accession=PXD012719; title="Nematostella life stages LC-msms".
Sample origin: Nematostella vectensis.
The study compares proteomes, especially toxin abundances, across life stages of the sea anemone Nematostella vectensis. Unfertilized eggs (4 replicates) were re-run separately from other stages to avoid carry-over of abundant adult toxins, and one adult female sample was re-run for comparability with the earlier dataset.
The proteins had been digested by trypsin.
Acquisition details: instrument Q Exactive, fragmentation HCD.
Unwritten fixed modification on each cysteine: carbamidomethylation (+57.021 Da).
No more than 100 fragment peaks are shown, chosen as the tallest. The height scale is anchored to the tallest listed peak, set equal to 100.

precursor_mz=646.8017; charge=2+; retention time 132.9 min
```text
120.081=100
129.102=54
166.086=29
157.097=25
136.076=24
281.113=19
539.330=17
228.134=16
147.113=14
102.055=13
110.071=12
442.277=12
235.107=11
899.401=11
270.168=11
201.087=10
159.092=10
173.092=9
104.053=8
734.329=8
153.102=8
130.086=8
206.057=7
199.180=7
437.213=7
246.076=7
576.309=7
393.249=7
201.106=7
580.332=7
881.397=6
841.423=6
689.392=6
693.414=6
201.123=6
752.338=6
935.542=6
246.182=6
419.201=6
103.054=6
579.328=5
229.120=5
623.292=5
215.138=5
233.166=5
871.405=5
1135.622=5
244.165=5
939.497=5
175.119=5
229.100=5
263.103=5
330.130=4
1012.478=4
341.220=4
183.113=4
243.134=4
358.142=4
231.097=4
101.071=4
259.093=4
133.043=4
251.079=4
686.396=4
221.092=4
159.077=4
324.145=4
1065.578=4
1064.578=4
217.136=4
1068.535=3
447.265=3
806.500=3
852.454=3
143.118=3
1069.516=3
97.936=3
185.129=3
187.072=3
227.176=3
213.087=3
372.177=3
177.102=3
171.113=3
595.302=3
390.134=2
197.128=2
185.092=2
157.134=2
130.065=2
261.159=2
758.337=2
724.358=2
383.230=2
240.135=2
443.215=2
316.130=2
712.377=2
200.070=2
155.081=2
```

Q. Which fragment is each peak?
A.
Imm-F	120.081
y1	166.086
y2	281.113
a1	102.055
Imm-H	110.071
b7	899.401
Imm-W	159.092
b6-H2O	734.329
b4	437.213
b7-H2O	881.397
b6	752.338
b4-H2O	419.201
b5	623.292
a7	871.405
y2-H2O	263.103
b8	1012.478
a2	159.077
b2	187.072
a5	595.302

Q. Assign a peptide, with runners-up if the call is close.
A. EGIHWEFIDF, very high

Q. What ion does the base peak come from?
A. m/z 120.081 represents Imm-F, namely the immonium ion of phenylalanine.

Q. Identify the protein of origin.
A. Uncharacterized protein (NEMVEDRAFT_v1g93924, A7RUG0), residues 501 to 510.

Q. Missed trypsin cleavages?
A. Zero.